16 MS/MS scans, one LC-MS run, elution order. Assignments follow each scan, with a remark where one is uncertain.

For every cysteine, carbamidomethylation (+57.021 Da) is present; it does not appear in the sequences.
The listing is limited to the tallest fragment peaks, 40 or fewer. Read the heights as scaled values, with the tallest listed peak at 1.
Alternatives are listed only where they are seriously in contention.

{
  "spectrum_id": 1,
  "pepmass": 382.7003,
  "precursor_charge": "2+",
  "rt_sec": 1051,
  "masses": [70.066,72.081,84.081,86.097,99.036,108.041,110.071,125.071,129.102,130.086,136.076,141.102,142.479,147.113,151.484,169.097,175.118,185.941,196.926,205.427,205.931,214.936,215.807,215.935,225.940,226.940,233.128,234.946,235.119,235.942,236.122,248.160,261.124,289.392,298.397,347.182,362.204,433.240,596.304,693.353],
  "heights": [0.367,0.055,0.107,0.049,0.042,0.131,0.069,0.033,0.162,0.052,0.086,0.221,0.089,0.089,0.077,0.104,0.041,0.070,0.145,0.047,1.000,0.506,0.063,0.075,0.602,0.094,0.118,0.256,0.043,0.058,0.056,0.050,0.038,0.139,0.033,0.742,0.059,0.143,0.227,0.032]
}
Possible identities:
- APYANTK [0.99]
Explained intensity: 38%; Protein's organism: Mus musculus
Labelled peaks: imm(P) = 70.07; imm(K-NH3) = 84.08; y1-H2O = 129.10; y1-NH3 = 130.09; imm(Y) = 136.08; a2 = 141.10; y1 = 147.11; b2 = 169.10; y2 = 248.16; y6++ = 347.18; y3 = 362.20; y4 = 433.24; y5 = 596.30; y6 = 693.35

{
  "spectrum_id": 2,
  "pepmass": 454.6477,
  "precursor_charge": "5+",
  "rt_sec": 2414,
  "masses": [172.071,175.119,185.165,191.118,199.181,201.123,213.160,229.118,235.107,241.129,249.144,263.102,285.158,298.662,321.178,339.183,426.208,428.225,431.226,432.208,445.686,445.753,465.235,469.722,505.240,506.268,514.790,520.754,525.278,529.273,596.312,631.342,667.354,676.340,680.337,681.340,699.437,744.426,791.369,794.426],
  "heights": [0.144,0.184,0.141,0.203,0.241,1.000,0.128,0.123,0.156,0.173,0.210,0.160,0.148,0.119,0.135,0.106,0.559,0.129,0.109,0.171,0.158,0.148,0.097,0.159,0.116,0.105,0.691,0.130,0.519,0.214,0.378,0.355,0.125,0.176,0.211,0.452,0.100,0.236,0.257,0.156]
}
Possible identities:
- IVVHLHPAPSNKEPGPFQSSK [0.60]
Labelled peaks: a2 = 185.17; b2 = 213.16; y3 = 321.18; y4-H2O = 431.23; y4-NH3 = 432.21; y5 = 596.31; y6-NH3 = 676.34; b6 = 699.44

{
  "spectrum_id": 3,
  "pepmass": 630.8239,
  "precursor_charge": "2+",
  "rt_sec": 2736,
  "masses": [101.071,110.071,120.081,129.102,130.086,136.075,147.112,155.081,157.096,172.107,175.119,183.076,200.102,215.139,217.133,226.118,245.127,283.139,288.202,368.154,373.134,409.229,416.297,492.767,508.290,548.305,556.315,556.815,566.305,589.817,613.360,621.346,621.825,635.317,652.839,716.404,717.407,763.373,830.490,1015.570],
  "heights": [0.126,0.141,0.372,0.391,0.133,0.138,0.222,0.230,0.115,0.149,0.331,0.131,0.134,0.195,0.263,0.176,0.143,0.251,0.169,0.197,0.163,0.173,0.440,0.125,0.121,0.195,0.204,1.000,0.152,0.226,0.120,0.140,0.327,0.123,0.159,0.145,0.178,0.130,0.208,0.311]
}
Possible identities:
- QAAGGLQAELM[Oxidation]R [0.90]
Explained intensity: 19%; Protein's organism: Mus musculus
Labelled peaks: a1 = 101.07; a2 = 172.11; y1 = 175.12; b2-NH3 = 183.08; b2 = 200.10; b5-NH3 = 368.15; precursor-H2O++ = 621.83; y5 = 635.32; y6 = 763.37

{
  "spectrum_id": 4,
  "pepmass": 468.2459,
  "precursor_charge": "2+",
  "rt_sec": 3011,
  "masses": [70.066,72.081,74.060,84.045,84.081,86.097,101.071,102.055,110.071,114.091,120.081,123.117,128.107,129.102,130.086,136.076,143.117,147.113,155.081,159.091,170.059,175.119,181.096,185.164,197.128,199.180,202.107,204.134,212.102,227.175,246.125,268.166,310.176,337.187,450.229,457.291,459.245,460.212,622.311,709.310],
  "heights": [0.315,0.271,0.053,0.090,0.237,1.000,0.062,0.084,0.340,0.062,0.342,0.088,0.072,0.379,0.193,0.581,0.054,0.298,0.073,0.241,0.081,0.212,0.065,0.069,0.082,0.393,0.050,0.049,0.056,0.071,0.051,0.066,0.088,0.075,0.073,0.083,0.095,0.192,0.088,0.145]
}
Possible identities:
- LIFDENGK [0.90]
Explained intensity: 49%; Protein's organism: Mus musculus
Labelled peaks: imm(E-H2O) = 84.05; imm(K-NH3) = 84.08; imm(L/I) = 86.10; imm(E) = 102.06; imm(F) = 120.08; y1-H2O = 129.10; y1-NH3 = 130.09; y1 = 147.11; a2 = 199.18; y2 = 204.13; b2 = 227.18; precursor-H2O++ = 459.25; y6 = 709.31

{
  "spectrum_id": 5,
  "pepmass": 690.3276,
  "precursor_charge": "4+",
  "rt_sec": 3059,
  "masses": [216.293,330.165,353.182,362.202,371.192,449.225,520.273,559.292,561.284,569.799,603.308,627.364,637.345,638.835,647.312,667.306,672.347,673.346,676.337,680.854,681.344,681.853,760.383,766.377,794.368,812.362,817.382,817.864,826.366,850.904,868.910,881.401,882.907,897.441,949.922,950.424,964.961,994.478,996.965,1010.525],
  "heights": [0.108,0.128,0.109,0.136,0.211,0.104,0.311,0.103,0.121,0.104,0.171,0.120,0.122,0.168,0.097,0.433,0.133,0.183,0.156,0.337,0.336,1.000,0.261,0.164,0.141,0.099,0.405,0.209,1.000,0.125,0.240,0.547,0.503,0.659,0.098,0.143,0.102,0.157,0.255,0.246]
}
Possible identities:
- ATM[Oxidation]TQTEHHHLFSNILDVM[Oxidation]SASQK [0.90]
Explained intensity: 37%; Protein's organism: Mus musculus
Labelled peaks: y3 = 362.20; y5 = 520.27; y6-CH4SO = 603.31; y6 = 667.31; y7 = 766.38; b14++ = 826.37; y8 = 881.40; b15++ = 882.91; y9 = 994.48; b17++ = 996.97

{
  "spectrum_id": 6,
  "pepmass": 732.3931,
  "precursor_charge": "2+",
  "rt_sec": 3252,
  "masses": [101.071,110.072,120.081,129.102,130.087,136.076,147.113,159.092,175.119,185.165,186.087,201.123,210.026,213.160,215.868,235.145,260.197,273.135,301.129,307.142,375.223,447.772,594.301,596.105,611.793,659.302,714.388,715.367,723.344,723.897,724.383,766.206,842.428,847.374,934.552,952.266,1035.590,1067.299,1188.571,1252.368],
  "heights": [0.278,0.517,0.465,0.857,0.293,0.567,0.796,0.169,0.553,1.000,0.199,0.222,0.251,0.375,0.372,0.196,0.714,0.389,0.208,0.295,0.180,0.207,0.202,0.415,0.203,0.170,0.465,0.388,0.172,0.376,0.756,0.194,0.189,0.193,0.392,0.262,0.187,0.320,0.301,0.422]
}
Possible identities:
- NWQTPLHIAAANK [0.90]
Explained intensity: 29%; Protein's organism: Mus musculus
Labelled peaks: imm(Q) = 101.07; imm(H) = 110.07; y1-H2O = 129.10; y1-NH3 = 130.09; y1 = 147.11; imm(W) = 159.09; a2 = 273.14; b2 = 301.13; b6-NH3 = 723.34; y9 = 934.55; y10 = 1035.59

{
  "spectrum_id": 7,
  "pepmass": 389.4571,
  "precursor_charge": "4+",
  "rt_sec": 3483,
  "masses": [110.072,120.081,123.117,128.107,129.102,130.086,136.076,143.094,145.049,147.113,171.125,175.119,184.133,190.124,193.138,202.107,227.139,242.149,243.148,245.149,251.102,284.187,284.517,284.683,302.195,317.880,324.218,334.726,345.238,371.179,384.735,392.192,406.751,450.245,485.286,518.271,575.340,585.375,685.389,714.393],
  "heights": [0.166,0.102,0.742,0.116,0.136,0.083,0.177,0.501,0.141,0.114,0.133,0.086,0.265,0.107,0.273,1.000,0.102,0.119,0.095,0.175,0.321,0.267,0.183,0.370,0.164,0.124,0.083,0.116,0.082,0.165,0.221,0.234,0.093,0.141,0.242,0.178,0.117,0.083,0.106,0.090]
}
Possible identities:
- DYLAHQIPVSFHK [0.90]
Explained intensity: 17%; Protein's organism: Mus musculus
Labelled peaks: imm(H) = 110.07; imm(F) = 120.08; y1-H2O = 129.10; y1-NH3 = 130.09; imm(Y) = 136.08; y1 = 147.11; a2 = 251.10; y4 = 518.27; y6 = 714.39

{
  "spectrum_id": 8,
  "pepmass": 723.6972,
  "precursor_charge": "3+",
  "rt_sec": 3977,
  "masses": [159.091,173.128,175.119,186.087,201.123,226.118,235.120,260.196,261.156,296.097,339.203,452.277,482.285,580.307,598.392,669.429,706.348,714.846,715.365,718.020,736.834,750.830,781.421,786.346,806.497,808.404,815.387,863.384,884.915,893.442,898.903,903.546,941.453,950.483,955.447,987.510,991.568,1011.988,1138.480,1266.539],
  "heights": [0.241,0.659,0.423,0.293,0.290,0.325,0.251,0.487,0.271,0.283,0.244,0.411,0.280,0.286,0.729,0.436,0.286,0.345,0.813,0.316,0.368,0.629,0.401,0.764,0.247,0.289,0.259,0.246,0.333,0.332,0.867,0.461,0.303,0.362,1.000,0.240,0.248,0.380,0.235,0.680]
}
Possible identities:
- SLDDLRDYCQPHAPGALLK [0.99]
Explained intensity: 59%
Labelled peaks: a2 = 173.13; b2 = 201.12; internal-QP = 226.12; internal-PH = 235.12; y2 = 260.20; internal-PGAL = 339.20; y9++ = 452.28; y6 = 598.39; y7 = 669.43; precursor-NH3+++ = 718.02; b12++ = 750.83; b13++ = 786.35; b7 = 815.39; b15++ = 863.38; b16++ = 898.90; y9 = 903.55; b17++ = 955.45; b18++ = 1011.99; b9 = 1138.48; b10 = 1266.54

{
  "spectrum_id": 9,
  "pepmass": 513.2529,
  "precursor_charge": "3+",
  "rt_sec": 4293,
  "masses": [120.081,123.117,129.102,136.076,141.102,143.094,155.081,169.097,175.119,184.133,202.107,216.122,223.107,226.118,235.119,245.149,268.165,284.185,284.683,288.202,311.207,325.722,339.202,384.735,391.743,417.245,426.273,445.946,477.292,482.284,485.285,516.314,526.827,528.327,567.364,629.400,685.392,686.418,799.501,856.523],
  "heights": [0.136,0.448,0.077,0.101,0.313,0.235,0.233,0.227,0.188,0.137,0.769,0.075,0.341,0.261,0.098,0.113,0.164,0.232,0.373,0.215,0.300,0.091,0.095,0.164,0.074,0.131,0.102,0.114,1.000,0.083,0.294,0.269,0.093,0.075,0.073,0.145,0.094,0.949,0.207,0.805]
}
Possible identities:
- SYPHEVQFFDLR [0.60]
Labelled peaks: imm(F) = 120.08; imm(Y) = 136.08; y1 = 175.12; a2 = 223.11; y2 = 288.20

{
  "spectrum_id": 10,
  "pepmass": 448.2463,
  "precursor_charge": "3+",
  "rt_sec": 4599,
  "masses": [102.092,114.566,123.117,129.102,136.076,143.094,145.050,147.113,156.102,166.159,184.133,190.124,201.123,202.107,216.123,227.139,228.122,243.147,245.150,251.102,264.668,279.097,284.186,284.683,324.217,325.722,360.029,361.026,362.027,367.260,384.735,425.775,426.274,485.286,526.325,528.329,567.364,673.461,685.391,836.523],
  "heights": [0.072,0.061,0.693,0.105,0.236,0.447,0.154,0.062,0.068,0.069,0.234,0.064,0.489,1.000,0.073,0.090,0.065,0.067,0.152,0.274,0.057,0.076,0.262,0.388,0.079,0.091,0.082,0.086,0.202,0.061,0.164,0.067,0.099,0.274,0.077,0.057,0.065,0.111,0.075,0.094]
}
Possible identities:
- DLDYYATLLKK [0.90]
Explained intensity: 16%; Protein's organism: Mus musculus
Labelled peaks: y1-H2O = 129.10; imm(Y) = 136.08; y1 = 147.11; a2 = 201.12; y6 = 673.46; y7 = 836.52

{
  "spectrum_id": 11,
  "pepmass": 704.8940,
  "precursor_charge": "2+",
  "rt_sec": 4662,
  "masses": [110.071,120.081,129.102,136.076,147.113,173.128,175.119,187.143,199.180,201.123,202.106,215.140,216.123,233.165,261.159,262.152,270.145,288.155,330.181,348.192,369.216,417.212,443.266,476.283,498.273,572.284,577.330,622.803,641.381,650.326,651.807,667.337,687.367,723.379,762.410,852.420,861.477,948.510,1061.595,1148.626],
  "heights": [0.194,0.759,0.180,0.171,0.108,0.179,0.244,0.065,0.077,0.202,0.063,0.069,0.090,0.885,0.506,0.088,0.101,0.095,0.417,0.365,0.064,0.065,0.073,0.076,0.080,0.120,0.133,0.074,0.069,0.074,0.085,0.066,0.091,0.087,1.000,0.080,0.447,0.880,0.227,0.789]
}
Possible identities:
- FLSLSVGQTTLSR [0.99]
Explained intensity: 81%; Protein's organism: Mus musculus
Labelled peaks: imm(F) = 120.08; internal-LS-CO = 173.13; y1 = 175.12; internal-TL-CO = 187.14; internal-LS = 201.12; internal-TL = 215.14; a2 = 233.17; b2 = 261.16; y2 = 262.15; internal-SLS-H2O = 270.15; internal-SLS = 288.16; b3-H2O = 330.18; b3 = 348.19; b4-H2O = 443.27; y4 = 476.28; y5 = 577.33; y7 = 762.41; y8 = 861.48; y9 = 948.51; y10 = 1061.60; y11 = 1148.63

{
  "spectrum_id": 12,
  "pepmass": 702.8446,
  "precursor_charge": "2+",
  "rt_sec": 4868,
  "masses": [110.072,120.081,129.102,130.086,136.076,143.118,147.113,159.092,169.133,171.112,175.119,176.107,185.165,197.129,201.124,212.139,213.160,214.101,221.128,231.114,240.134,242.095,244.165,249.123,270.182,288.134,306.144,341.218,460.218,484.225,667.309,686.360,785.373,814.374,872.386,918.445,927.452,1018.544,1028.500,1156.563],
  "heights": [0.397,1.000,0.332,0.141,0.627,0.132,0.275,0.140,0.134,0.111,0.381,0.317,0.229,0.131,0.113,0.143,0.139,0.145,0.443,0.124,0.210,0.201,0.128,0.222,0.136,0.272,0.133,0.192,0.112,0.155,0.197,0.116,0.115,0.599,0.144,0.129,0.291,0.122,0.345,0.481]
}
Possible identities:
- FTGATIFEEYAR [0.99]
Explained intensity: 54%; Protein's organism: Mus musculus
Labelled peaks: imm(F) = 120.08; imm(Y) = 136.08; y1 = 175.12; a2 = 221.13; b2-H2O = 231.11; b2 = 249.12; b3-H2O = 288.13; b3 = 306.14; b5-H2O = 460.22; y5 = 667.31; y6 = 814.37; y7 = 927.45; y8 = 1028.50; y10 = 1156.56

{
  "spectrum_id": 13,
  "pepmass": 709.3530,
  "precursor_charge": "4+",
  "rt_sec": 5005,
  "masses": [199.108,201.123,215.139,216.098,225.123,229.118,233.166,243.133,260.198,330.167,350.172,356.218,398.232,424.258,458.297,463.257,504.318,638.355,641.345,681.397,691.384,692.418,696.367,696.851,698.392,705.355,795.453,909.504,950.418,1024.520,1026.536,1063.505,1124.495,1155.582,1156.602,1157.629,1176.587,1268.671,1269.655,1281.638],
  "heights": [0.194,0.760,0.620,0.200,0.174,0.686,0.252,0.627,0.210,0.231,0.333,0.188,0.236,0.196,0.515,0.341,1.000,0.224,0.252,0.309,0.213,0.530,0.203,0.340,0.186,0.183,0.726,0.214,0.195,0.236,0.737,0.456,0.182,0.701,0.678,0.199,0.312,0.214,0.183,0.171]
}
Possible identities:
- VETIDDFKVEDFQIEGYNPHPTIK [0.90]
Explained intensity: 34%; Protein's organism: Mus musculus
Labelled peaks: a2 = 201.12; b2 = 229.12; y2 = 260.20; b3 = 330.17; y4 = 458.30; y6 = 692.42; y9 = 1026.54; y10 = 1155.58; b10 = 1176.59; y11 = 1268.67

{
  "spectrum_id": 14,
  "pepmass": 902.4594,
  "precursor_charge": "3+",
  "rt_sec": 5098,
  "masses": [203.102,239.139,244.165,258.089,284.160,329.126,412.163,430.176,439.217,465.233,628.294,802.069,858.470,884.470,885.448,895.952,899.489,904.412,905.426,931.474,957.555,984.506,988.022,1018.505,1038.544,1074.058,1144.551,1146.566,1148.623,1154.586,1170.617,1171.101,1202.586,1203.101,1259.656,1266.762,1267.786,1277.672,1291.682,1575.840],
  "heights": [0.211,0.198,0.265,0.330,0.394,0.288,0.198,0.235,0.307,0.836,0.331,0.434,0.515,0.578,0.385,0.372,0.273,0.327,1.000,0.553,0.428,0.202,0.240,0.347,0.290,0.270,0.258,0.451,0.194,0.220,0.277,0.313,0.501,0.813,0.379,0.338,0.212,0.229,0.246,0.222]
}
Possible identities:
- TTVPCATIAGFCCPLVVTM[Oxidation]RPIPK [0.90]
Explained intensity: 30%; Protein's organism: Mus musculus
Labelled peaks: b2 = 203.10; y2 = 244.17; b3-H2O = 284.16; internal-PCA = 329.13; internal-PCAT = 430.18; y21+++ = 802.07; y15++ = 895.95; y16++ = 931.47; y8 = 957.56; y17++ = 988.02; y18++ = 1038.54; y19++ = 1074.06; y11 = 1266.76

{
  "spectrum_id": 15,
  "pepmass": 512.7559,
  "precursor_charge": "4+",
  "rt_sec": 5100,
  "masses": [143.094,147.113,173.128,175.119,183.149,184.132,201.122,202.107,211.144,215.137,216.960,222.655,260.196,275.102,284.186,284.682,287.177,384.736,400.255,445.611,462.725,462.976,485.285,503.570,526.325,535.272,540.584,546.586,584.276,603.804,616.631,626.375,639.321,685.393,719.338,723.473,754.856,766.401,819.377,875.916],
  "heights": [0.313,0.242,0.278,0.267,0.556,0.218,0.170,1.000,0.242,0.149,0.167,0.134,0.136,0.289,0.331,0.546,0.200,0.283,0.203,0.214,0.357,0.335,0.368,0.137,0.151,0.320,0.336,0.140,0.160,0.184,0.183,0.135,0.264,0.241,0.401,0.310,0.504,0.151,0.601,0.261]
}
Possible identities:
- LSPLEACAHSFFDELRR [0.99]
Explained intensity: 43%; Protein's organism: Mus musculus
Labelled peaks: a2 = 173.13; y1 = 175.12; b2 = 201.12; y3++ = 222.66; y4++ = 287.18; y15++++ = 462.73; y15++++ isotope = 462.98; y12+++ = 503.57; y8++ = 535.27; y13+++ = 546.59; y14+++ = 584.28; y9++ = 603.80; y15+++ = 616.63; y10++ = 639.32; y11++ = 719.34; y12++ = 754.86; y13++ = 819.38; y14++ = 875.92

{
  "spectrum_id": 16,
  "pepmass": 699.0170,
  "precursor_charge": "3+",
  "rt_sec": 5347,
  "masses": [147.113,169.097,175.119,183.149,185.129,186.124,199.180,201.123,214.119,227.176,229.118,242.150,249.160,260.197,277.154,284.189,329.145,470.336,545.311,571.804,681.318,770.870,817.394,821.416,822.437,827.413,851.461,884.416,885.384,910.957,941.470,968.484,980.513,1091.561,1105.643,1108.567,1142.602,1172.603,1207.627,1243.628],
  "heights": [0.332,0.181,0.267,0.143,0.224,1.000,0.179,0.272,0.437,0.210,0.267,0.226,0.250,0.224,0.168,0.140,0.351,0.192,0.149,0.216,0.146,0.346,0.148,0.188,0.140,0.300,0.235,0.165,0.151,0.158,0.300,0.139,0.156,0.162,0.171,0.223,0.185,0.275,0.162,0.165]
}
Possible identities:
- NVDLLSDMVQEHDEPILK [0.99]
Explained intensity: 56%; Protein's organism: Mus musculus
Labelled peaks: y1 = 147.11; a2 = 186.12; internal-LL-CO = 199.18; internal-LS = 201.12; b2 = 214.12; internal-LL = 227.18; internal-DL = 229.12; y2 = 260.20; b3 = 329.15; y4 = 470.34; y13++ = 770.87; y14++ = 827.41; y7 = 851.46; y16++ = 941.47; y8 = 980.51; y9 = 1108.57; y10 = 1207.63

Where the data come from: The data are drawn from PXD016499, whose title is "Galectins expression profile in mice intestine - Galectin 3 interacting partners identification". The sample was prepared from Mus musculus. The study asks whether glycolipid- and galectin-driven (GL-Lect) endocytosis operates in mouse intestinal enterocytes. Galectins in jejunum enterocyte lysates were enriched with lactose beads and identified by MS. His-tagged galectin-3 bound to jejunum (versus PBS alone) was pulled down with Ni-NTA to identify its binding partners. Experimental condition: strain: C57BL/6; material: jejunum enterocytes. Protease used: trypsin. Fragmentation was carried out by HCD.